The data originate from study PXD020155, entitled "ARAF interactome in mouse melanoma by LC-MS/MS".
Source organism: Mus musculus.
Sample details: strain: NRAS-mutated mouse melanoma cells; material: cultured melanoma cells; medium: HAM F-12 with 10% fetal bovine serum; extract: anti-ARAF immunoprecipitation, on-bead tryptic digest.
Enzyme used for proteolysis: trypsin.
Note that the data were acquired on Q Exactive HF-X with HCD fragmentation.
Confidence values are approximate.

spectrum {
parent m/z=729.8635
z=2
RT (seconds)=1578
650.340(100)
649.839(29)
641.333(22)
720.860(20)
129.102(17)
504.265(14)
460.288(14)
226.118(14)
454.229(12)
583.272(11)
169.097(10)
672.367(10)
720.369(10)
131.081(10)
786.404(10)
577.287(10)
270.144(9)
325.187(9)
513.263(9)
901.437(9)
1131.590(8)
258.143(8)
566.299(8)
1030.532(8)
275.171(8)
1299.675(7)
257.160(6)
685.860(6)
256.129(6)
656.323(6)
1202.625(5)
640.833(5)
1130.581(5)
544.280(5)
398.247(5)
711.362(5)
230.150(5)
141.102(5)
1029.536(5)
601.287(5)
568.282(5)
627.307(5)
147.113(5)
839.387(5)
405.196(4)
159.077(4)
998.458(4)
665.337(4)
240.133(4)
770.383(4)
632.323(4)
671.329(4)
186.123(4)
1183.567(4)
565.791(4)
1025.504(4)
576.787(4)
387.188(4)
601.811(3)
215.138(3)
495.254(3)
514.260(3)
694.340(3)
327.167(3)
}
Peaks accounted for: a2 (215.138) | b5 (514.260) | y10++ (544.280) | b6-H2O (583.272) | b6 (601.287) | y12++ (665.337) | prec-H2O++ (720.860) | y6-NH3 (770.383) | b11 (1183.567)
Potential peptides:
* ELEAASAPEERTR (confidence 90%)
Modifications: none; Molecular formula: C59H99N19O24; Share of listed intensity explained: 10%; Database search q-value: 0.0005; Protein: Eukaryotic translation initiation factor 4 gamma 3 (Eif4g3, Q80XI3); Protein positions: 856-868; Residues whose order the peaks leave open: L2-E3, A7-R11, T12-R13